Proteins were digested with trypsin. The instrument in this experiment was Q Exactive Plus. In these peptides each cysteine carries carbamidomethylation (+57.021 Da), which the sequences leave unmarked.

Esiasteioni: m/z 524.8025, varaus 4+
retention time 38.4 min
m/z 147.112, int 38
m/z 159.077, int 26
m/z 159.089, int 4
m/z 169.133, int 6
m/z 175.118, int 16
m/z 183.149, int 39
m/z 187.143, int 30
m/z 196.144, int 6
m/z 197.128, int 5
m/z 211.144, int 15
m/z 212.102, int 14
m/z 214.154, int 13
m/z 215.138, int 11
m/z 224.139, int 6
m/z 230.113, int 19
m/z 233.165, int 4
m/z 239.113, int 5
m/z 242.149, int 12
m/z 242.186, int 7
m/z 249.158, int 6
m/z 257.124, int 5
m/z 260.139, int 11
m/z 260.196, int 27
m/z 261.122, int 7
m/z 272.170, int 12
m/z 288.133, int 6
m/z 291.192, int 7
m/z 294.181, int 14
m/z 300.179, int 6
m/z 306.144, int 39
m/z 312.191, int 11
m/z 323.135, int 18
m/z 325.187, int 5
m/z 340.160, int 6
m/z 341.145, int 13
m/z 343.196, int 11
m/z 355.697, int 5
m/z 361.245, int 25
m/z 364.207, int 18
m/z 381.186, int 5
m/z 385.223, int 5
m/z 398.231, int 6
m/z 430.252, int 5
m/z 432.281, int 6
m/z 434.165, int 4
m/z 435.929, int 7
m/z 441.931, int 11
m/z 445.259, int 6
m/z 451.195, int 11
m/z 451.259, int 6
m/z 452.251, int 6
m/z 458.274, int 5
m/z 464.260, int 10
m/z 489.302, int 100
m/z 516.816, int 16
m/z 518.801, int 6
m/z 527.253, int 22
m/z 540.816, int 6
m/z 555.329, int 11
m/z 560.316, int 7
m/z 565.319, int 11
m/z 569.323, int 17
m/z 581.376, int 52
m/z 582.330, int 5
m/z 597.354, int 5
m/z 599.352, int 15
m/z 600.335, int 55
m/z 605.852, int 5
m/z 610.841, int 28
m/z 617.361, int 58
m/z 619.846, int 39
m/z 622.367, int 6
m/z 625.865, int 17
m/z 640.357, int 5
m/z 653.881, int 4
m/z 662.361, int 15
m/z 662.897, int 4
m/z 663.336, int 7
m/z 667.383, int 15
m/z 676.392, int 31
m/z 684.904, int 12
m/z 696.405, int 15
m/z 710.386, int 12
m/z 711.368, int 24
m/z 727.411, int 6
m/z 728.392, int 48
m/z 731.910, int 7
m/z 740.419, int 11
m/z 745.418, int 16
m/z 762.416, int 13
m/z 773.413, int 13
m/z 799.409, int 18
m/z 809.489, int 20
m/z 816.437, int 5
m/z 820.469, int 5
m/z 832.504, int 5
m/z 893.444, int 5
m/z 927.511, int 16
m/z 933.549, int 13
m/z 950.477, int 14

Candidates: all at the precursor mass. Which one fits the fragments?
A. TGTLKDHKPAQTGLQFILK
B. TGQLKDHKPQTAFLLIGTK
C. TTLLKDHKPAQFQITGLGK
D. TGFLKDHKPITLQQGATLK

Option D, TGFLKDHKPITLQQGATLK.

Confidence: 99%
Peak labels:
y5: 489.302
y6: 617.361
y6-NH3: 600.335
y7-NH3: 728.392
int PI-CO: 183.149
b11++: 619.846
b3: 306.144
y1: 147.112
b12++: 676.392
int IT-CO: 187.143
b11-H2O++: 610.841
y2: 260.196
b2: 159.077
y3: 361.245
int GAT: 230.113
y7-H2O++: 364.207
b7: 799.409
b10++: 569.323
y7: 745.418
b8: 927.511
y6-H2O: 599.352
b12-H2O++: 667.383
int PI: 211.144
int GAT-H2O: 212.102
int PIT-H2O: 294.181
int LQ-CO: 214.154
int LQ: 242.149
int IT: 215.138
b13++: 740.419
int PIT: 312.191
int TLQ: 343.196
b8++: 464.260
y2-H2O: 242.186
b13-NH3++: 731.910
b10-H2O++: 560.316
y4: 432.281
y6-H2O++: 300.179
y7-H2O: 727.411
b3-H2O: 288.133
b12+++: 451.259
int KDH: 381.186
int TLQ-H2O: 325.187
int IT-H2O: 197.128
int QQ: 257.124